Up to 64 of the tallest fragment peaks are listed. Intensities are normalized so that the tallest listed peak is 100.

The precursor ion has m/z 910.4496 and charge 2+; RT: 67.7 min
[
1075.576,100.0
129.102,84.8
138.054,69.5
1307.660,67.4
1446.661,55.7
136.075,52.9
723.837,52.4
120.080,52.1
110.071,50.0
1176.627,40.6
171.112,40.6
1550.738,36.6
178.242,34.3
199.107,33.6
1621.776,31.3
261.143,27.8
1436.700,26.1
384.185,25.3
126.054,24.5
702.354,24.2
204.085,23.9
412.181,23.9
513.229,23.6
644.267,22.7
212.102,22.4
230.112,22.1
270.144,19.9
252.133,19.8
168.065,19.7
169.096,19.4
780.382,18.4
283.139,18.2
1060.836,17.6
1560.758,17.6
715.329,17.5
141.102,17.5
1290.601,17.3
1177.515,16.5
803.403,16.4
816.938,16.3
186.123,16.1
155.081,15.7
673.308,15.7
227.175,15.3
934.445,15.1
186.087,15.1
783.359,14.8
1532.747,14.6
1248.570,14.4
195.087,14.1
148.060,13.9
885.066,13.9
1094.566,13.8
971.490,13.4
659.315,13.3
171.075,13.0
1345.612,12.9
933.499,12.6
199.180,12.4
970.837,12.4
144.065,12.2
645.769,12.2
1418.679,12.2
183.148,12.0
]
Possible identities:
- TPANEMTPTRFAEIIE (99%)
Formula: C79H126N20O27S | Error: +1.3 ppm | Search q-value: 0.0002 | From protein: Cytosol aminopeptidase (LAP3, P28838) | Position in protein: 205-220 | Species: Homo sapiens | Order not fixed by the main ion series: T1-P2, P8-A12
Fragment ions:
[
1075.576,100.0 y9
129.102,84.8 ?
138.054,69.5 ?
1307.660,67.4 y11
1446.661,55.7 b13
136.075,52.9 ?
723.837,52.4 b13 2+
120.080,52.1 imm. F
110.071,50.0 ?
1176.627,40.6 y10
171.112,40.6 a2
1550.738,36.6 y13
178.242,34.3 ?
199.107,33.6 b2
1621.776,31.3 y14
261.143,27.8 y2
1436.700,26.1 y12
384.185,25.3 b4
126.054,24.5 ?
702.354,24.2 internal PTRFAE
204.085,23.9 ?
412.181,23.9 internal PANE
513.229,23.6 b5
644.267,22.7 b6
212.102,22.4 ?
230.112,22.1 ?
270.144,19.9 b3
252.133,19.8 b3-H2O
168.065,19.7 ?
169.096,19.4 internal PA
780.382,18.4 b14 2+
283.139,18.2 internal PAN
1060.836,17.6 ?
1560.758,17.6 ?
715.329,17.5 b13-NH3 2+
141.102,17.5 internal PA-CO
1290.601,17.3 ?
1177.515,16.5 ?
803.403,16.4 ?
816.938,16.3 ?
186.123,16.1 ?
155.081,15.7 ?
673.308,15.7 ?
227.175,15.3 internal II
934.445,15.1 ?
186.087,15.1 internal AN
783.359,14.8 ?
1532.747,14.6 y13-H2O
1248.570,14.4 ?
195.087,14.1 ?
148.060,13.9 y1
885.066,13.9 ?
1094.566,13.8 ?
971.490,13.4 ?
659.315,13.3 b12 2+
171.075,13.0 ?
1345.612,12.9 ?
933.499,12.6 ?
199.180,12.4 internal II-CO
970.837,12.4 ?
144.065,12.2 ?
645.769,12.2 ?
1418.679,12.2 y12-H2O
183.148,12.0 ?
]

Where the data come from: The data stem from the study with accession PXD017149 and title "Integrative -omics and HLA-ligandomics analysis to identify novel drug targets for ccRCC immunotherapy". Sample: Homo sapiens. Sample conditions: material: tumor tissue; clinical group: clear cell renal cell carcinoma; extract: HLA class II peptides (Tü39 and L243 immunoprecipitation). Sample preparation did not include digestion with a protease. The instrument was LTQ Orbitrap, and the fragmentation method was HCD.